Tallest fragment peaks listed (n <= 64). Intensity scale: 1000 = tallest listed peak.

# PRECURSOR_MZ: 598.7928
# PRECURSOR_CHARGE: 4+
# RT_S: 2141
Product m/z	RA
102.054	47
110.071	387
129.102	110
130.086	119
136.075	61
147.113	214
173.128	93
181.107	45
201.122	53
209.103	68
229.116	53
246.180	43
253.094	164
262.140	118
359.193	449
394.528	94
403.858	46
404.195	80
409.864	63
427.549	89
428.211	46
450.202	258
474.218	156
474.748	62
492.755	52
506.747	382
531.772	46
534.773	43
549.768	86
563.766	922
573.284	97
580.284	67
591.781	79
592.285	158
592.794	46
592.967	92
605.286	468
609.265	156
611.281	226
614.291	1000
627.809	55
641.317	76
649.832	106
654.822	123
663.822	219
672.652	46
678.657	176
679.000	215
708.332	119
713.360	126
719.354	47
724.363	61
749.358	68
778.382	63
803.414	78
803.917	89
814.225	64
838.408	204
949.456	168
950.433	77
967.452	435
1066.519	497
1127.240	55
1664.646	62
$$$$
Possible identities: {"HAC[+57.0215]RVM[+15.9949]GALNTVVENLHDPDK": "near certain, 99%"}
Molecular formula: C99H162N32O33S2
Precursor error: -0.1 ppm
Explained intensity: 73%
Protein's organism: Homo sapiens
Measured neutral mass: 2391.142 Da
Stretches of unproven order: H1-A2, C3-A8
Annotation: 102.054 is imm(E), 110.071 is imm(H), 129.102 is y1-H2O, 130.086 is y1-NH3, 147.113 is y1, 173.128 is internal-TV-CO, 181.107 is a2, 201.122 is internal-TV, 209.103 is b2, 229.116 is internal-VE, 253.094 is internal-HD, 262.140 is y2, 359.193 is y3, 409.864 is b11+++, 450.202 is b8++, 474.218 is y4, 506.747 is b9++, 563.766 is b10++, 605.286 is b11-H2O++, 611.281 is y5, 614.291 is b11++, 654.822 is b12-H2O++, 663.822 is b12++, 678.657 is b18+++, 713.360 is b13++, 724.363 is y6, 749.358 is b20+++, 838.408 is y7, 950.433 is y8-NH3, 967.452 is y8, 1066.519 is y9

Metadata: The material is from Homo sapiens. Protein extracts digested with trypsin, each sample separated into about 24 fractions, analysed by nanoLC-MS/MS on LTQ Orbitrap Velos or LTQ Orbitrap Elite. Cleavage enzyme: trypsin. Ions fragmented via HCD.